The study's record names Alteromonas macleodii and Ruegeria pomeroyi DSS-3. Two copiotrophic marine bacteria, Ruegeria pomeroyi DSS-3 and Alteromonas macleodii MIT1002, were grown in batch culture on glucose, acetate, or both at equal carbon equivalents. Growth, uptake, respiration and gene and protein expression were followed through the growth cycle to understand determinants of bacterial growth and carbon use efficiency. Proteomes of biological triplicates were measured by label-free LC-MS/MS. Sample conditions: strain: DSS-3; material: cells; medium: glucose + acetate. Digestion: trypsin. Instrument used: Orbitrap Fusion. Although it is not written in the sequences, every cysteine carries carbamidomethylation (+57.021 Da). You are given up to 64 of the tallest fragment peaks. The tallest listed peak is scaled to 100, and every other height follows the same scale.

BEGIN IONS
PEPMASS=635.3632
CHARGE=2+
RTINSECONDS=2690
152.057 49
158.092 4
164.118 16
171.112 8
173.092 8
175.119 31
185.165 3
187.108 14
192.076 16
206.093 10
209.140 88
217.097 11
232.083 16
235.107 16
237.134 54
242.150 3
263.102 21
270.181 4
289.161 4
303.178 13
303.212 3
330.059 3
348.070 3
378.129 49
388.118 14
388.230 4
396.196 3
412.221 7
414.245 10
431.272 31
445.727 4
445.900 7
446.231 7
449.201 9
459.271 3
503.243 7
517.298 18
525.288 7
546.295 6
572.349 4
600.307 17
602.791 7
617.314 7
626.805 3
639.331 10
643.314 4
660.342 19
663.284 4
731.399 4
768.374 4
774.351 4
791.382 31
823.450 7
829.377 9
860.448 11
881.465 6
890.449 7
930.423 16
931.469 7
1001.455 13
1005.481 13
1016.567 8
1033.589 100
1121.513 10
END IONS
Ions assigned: 158.092 -> y_1-NH3 | 175.119 -> y_1 | 209.140 -> a_2 | 237.134 -> b_2 | 270.181 -> internal LVG | 303.178 -> y_2 | 459.271 -> y_4 | 517.298 -> y_9(2+) | 572.349 -> y_5 | 823.450 -> y_7 | 1016.567 -> y_9-NH3 | 1033.589 -> y_9
Likeliest peptide: HVPLNHLVGQR (prob. 99%)
Formula: C56H92N20O14 | Calculated mass: 1268.7102 Da | Mass error: +1.3 ppm | Share of listed intensity explained: 37% | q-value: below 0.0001 | Protein match: MOSC domain protein (SPOA0174, Q5LL53) | Residues: 88-98 | Protein's organism: Ruegeria pomeroyi | Observed mass: 1268.712 Da
Further peaks fit a co-eluting peptide: FDDVMNDQRK (2+, m/z 634.29): 263.102 -> b_2 | 303.212 -> y_2 | 378.129 -> b_3 | 431.272 -> y_3 | 546.295 -> y_4 | 660.342 -> y_5 | 791.382 -> y_6 | 890.449 -> y_7 | 1005.481 -> y_8